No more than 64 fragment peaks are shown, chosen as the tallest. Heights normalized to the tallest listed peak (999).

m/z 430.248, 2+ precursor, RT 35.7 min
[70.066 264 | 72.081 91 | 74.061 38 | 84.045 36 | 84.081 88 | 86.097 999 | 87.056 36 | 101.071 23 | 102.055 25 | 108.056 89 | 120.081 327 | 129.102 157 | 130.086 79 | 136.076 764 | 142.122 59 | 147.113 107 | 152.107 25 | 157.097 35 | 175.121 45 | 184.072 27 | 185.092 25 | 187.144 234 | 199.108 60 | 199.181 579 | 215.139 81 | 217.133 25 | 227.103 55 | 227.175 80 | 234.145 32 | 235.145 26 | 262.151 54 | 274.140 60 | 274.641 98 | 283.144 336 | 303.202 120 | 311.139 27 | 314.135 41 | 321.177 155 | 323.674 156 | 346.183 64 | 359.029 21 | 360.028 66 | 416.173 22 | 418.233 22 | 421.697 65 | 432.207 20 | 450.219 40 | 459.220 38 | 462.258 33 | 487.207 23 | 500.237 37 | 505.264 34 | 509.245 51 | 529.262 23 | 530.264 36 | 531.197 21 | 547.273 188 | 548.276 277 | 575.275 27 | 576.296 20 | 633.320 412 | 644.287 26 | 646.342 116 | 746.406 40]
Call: LIGASN[Deamidated]GVK
Confidence in the match: almost certain
Modified residues: deamidation on N6 | Calculated monoisotopic mass: 858.4811 Da | Intensity explained: 39% | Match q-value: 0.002 | Organism: Segatella baroniae | Order taken from the database: G7-V8
Identified fragments: 86.097 Imm-L/I | 199.181 a2 | 633.320 y7 | 129.102 y1-H2O | 303.202 y3 | 147.113 y1 | 72.081 Imm-V | 84.081 Imm-K-NH3 | 227.175 b2 | 130.086 y1-NH3 | 746.406 y8 | 505.264 y5 | 418.233 y4 | 576.296 y6

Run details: Organism: Segatella baroniae B14. The digestion used trypsin. Instrument = Q Exactive HF; fragmentation = HCD.